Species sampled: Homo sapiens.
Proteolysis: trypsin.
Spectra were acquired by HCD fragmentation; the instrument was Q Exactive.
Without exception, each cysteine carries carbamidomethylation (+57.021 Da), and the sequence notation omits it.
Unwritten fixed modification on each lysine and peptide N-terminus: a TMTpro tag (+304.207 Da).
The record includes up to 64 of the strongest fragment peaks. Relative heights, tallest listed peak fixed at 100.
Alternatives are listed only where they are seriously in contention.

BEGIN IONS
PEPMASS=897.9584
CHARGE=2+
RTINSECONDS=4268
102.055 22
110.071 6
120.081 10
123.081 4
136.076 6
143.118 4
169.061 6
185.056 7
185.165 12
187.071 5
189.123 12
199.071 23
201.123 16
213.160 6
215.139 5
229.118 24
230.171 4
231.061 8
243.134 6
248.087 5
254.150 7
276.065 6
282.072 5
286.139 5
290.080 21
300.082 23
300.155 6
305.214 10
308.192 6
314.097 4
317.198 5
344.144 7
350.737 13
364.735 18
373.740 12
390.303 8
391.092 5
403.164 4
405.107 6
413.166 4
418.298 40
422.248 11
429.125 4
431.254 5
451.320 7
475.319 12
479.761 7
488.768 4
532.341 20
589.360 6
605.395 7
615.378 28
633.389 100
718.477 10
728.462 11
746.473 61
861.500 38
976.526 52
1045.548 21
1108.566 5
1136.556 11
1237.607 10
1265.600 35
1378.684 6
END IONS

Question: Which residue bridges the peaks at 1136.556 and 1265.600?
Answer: The distance between the peaks is 129.044, which fits the residue mass of glutamate (E), 129.043.

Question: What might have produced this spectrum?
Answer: LGGTIDDCELVEGL, 99%

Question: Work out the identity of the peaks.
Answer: 102.06 (imm E), 169.06 (int. EG-H2O), 185.17 (int. LV-CO), 187.07 (int. EG), 189.12 (y2), 201.12 (int. ID-CO), 213.16 (int. LV), 215.14 (int. TI), 229.12 (int. ID), 231.06 (int. DD), 243.13 (int. EL), 276.07 (int. DC), 286.14 (int. VEG), 290.08 (int. CE), 300.16 (y3-H2O), 305.21 (whole tag), 344.14 (int. IDD), 390.30 (a1), 391.09 (int. DDC), 403.16 (int. CEL), 405.11 (int. DCE), 418.30 (b1), 475.32 (b2), 532.34 (b3), 605.40 (a4), 615.38 (b4-H2O), 633.39 (b4), 718.48 (a5), 728.46 (b5-H2O), 746.47 (b5), 861.50 (b6), 976.53 (b7), 1108.57 (a8), 1136.56 (b8), 1237.61 (a9), 1265.60 (b9), 1378.68 (b10)

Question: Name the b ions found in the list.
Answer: b1, b2, b3, b4, b5, b6, b7, b8, b9 and b10.

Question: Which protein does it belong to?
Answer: T-complex protein 1 subunit delta (CCT4, P50991), residues 214 to 227.

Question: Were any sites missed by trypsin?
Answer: No.

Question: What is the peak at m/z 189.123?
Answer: m/z 189.123 is y2: the last 2 residues (GL), charge 1+.